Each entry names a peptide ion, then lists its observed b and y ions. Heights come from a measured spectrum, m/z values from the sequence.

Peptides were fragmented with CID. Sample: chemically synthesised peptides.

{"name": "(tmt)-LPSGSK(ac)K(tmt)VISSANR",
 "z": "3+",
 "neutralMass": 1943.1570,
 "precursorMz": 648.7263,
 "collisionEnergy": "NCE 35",
 "peak_list": {"343.254": [32, "b1"], "360.199": [1, "y3"], "447.231": [3, "y4"], "527.339": [1, "b3"], "534.263": [9, "y5"], "552.340": [4, "y8^2+"], "584.361": [2, "b4"], "599.882": [8, "b7^2+"], "637.393": [4, "y9^2+"], "649.416": [2, "b8^2+"], "671.393": [2, "b5"], "680.909": [1, "y10^2+"], "705.958": [10, "b9^2+"], "709.420": [7, "y11^2+"], "746.416": [5, "y7"], "749.474": [5, "b10^2+"], "752.936": [4, "y12^2+"], "792.990": [23, "b11^2+"], "801.462": [100, "y13^2+"], "828.508": [8, "b12^2+"], "841.498": [2, "b6"], "885.530": [30, "b13^2+"], "1103.673": [1, "y8"]}}

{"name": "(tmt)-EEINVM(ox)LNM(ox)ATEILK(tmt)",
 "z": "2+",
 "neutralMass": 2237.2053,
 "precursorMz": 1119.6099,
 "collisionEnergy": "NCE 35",
 "peak_list": {"376.276": [50, "y1"], "488.255": [50, "b2"], "489.360": [50, "y2"], "601.339": [33, "b3"], "602.444": [50, "y3"], "715.382": [83, "b4"], "731.486": [17, "y4"], "814.451": [100, "b5"], "832.534": [17, "y5"], "903.571": [33, "y6"], "961.486": [33, "b6"], "1074.570": [33, "b7"], "1164.650": [83, "y8"], "1188.613": [17, "b8"], "1277.734": [33, "y9"], "1424.769": [33, "y10"], "1637.880": [17, "y12"], "1862.944": [17, "b14"]}}

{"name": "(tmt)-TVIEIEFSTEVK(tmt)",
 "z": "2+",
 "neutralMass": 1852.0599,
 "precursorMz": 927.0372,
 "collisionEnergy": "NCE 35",
 "peak_list": {"331.218": [19, "b1"], "376.276": [57, "y1"], "430.286": [39, "b2"], "475.344": [48, "y2"], "534.792": [4, "y7^2+"], "543.370": [42, "b3"], "604.387": [16, "y3"], "655.856": [1, "y9^2+"], "672.413": [100, "b4"], "705.434": [25, "y4"], "761.932": [1, "y11^2+"], "785.497": [49, "b5"], "792.466": [46, "y5"], "914.540": [40, "b6"], "939.535": [48, "y6"], "1061.608": [33, "b7"], "1068.578": [67, "y7"], "1148.640": [16, "b8"], "1181.661": [59, "y8"], "1249.688": [6, "b9"], "1310.704": [47, "y9"], "1378.730": [23, "b10"], "1423.788": [41, "y10"], "1477.799": [27, "b11"], "1522.857": [17, "y11"]}}

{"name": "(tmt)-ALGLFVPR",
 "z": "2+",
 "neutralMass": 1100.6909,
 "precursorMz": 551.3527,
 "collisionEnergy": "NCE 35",
 "peak_list": {"175.119": [9, "y1"], "272.172": [21, "y2"], "301.207": [31, "b1"], "371.240": [5, "y3"], "414.291": [23, "b2"], "471.313": [15, "b3"], "518.309": [11, "y4"], "584.397": [29, "b4"], "631.393": [7, "y5"], "688.414": [40, "y6"], "731.465": [78, "b5"], "801.498": [43, "y7"], "830.534": [100, "b6"], "927.586": [5, "b7"]}}

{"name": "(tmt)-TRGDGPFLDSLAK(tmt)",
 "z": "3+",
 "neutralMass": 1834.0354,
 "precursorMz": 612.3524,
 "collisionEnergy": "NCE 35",
 "peak_list": {"244.163": [1, "b2^2+"], "272.674": [1, "b3^2+"], "280.702": [2, "y3^2+"], "330.187": [31, "b4^2+"], "331.218": [12, "b1"], "358.698": [3, "b5^2+"], "376.276": [25, "y1"], "407.224": [3, "b6^2+"], "438.274": [1, "y6^2+"], "447.313": [37, "y2"], "480.759": [13, "b7^2+"], "487.319": [3, "b2"], "511.808": [3, "y7^2+"], "537.301": [16, "b8^2+"], "544.340": [9, "b3"], "560.397": [15, "y3"], "588.845": [5, "y9^2+"], "594.814": [100, "b9^2+"], "638.330": [27, "b10^2+"], "646.358": [11, "y10^2+"], "647.429": [47, "y4"], "659.367": [9, "b4"], "674.869": [4, "y11^2+"], "694.872": [25, "b11^2+"], "716.389": [4, "b5"], "730.391": [18, "b12^2+"], "752.920": [2, "y12^2+"], "762.456": [17, "y5"], "813.442": [1, "b6"], "875.540": [4, "y6"], "960.510": [3, "b7"], "1022.608": [1, "y7"], "1073.594": [1, "b8"], "1119.661": [1, "y8"], "1176.683": [9, "y9"], "1188.621": [2, "b9"]}}

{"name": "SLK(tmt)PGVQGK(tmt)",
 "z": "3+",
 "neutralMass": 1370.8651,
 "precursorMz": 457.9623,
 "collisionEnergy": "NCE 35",
 "peak_list": {"279.694": [1, "b3^2+"], "281.182": [5, "y3^2+"], "330.716": [2, "y4^2+"], "356.731": [2, "b5^2+"], "359.226": [2, "y5^2+"], "376.276": [6, "y1"], "406.266": [47, "b6^2+"], "407.753": [100, "y6^2+"], "433.297": [24, "y2"], "470.295": [21, "b7^2+"], "498.806": [3, "b8^2+"], "558.381": [42, "b3"], "561.356": [30, "y3"], "586.382": [8, "y7^2+"], "712.456": [1, "b5"], "717.446": [1, "y5"], "811.524": [4, "b6"], "814.498": [1, "y6"]}}

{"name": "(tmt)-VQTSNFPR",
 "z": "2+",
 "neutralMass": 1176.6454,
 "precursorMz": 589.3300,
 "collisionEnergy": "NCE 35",
 "peak_list": {"175.119": [5, "y1"], "272.172": [17, "y2"], "329.239": [46, "b1"], "419.240": [12, "y3"], "457.297": [31, "b2"], "533.283": [8, "y4"], "558.345": [28, "b3"], "620.315": [17, "y5"], "645.377": [14, "b4"], "721.363": [33, "y6"], "759.420": [71, "b5"], "849.421": [96, "y7"], "906.488": [100, "b6"], "1003.541": [13, "b7"]}}

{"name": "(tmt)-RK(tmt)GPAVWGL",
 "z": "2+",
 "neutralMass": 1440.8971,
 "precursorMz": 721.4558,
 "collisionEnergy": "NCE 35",
 "peak_list": {"375.203": [5, "y3"], "386.271": [9, "b1"], "449.305": [6, "b4^2+"], "474.271": [2, "y4"], "484.824": [54, "b5^2+"], "528.824": [1, "y8^2+"], "534.358": [86, "b6^2+"], "545.308": [1, "y5"], "627.398": [64, "b7^2+"], "642.361": [37, "y6"], "655.909": [100, "b8^2+"], "699.382": [25, "y7"], "743.529": [5, "b2"], "800.551": [8, "b3"], "968.641": [6, "b5"], "1056.640": [18, "y8"], "1067.709": [21, "b6"], "1253.788": [1, "b7"]}}

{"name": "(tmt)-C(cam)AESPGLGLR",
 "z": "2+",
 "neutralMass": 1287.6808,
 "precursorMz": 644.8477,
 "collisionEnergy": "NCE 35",
 "peak_list": {"288.203": [2, "y2"], "345.224": [3, "y3"], "390.201": [34, "b1"], "450.251": [1, "y9^2+"], "458.309": [3, "y4"], "461.238": [18, "b2"], "515.330": [5, "y5"], "590.281": [93, "b3"], "612.383": [46, "y6"], "677.313": [54, "b4"], "699.415": [100, "y7"], "774.365": [1, "b5"], "828.457": [23, "y8"], "831.387": [25, "b6"], "899.495": [57, "y9"], "944.471": [31, "b7"], "1001.492": [36, "b8"], "1114.576": [30, "b9"]}}

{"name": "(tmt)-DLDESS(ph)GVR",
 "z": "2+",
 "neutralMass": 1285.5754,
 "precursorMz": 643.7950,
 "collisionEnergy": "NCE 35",
 "peak_list": {"249.607": [2, "y4^2+"], "274.187": [2, "y2"], "331.209": [42, "y3"], "345.197": [12, "b1"], "357.645": [1, "y6^2+"], "415.158": [4, "y7^2+"], "458.281": [13, "b2"], "471.700": [5, "y8^2+"], "498.207": [10, "y4"], "573.308": [100, "b3"], "702.351": [42, "b4"], "714.282": [12, "y6"], "789.383": [4, "b5"], "829.309": [6, "y7"], "942.393": [9, "y8"], "956.381": [1, "b6"], "1013.403": [4, "b7"], "1112.471": [12, "b8"]}}